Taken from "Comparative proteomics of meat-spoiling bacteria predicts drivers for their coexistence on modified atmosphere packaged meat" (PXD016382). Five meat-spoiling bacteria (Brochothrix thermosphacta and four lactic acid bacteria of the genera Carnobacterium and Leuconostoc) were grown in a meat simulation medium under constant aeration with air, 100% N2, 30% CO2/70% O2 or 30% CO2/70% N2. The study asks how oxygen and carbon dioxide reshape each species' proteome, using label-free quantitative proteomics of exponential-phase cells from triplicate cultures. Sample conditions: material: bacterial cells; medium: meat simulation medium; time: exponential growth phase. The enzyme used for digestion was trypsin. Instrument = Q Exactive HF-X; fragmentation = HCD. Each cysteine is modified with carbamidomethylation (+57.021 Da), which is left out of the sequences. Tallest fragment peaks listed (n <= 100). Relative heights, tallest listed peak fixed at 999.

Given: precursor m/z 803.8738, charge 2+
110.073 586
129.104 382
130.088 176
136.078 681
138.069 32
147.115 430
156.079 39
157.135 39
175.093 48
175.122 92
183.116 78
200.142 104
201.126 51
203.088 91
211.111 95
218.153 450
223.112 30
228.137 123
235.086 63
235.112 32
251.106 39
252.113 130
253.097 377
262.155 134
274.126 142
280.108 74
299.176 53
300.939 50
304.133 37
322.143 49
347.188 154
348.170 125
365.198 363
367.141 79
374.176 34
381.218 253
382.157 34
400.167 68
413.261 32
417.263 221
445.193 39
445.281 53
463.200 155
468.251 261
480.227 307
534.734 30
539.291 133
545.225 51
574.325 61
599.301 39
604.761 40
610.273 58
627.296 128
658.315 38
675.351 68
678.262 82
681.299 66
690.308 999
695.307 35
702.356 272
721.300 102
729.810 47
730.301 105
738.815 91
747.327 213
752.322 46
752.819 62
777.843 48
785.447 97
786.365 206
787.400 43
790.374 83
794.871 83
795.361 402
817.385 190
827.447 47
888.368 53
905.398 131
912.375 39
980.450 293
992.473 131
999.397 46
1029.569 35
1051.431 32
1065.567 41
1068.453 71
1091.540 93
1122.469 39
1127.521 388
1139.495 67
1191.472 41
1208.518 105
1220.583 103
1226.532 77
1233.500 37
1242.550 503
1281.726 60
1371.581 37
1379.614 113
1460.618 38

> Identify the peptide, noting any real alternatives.
LNHDFYDYASYAK
Certainty: 99%
Not ruled out: n/a

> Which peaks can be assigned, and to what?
{"110.073": "Imm-H", "129.104": "y1-H2O", "130.088": "y1-NH3", "136.078": "Imm-Y", "147.115": "y1", "200.142": "a2", "201.126": "y2-NH3", "211.111": "b2-NH3", "218.153": "y2", "223.112": "internal SY-CO", "228.137": "b2", "235.112": "internal YA", "251.106": "internal SY", "252.113": "internal NH", "253.097": "internal HD", "304.133": "internal YAS-H2O", "322.143": "internal YAS", "347.188": "b3-H2O", "348.170": "b3-NH3", "365.198": "b3", "367.141": "internal NHD", "381.218": "y3", "400.167": "internal HDF", "463.200": "b4-NH3", "468.251": "y4", "480.227": "b4", "534.734": "b8++", "539.291": "y5", "599.301": "a5", "604.761": "b10-H2O++", "610.273": "b5-NH3", "627.296": "b5", "681.299": "y11-H2O++", "690.308": "y11++", "695.307": "b11++", "702.356": "y6", "738.815": "y12-NH3++", "747.327": "y12++", "794.871": "parent-H2O++", "795.361": "parent-NH3++", "817.385": "y7", "888.368": "b7-NH3", "905.398": "b7", "980.450": "y8", "1051.431": "b8-NH3", "1068.453": "b8", "1122.469": "b9-NH3", "1127.521": "y9", "1139.495": "b9", "1208.518": "b10-H2O", "1226.532": "b10", "1242.550": "y10", "1371.581": "b11-H2O", "1379.614": "y11"}
Probably co-isolated: AMAIEVSDEQGESLK [z=2] - b2 203.088, b3 274.126, y9 992.473, y10 1091.540, y11 1220.583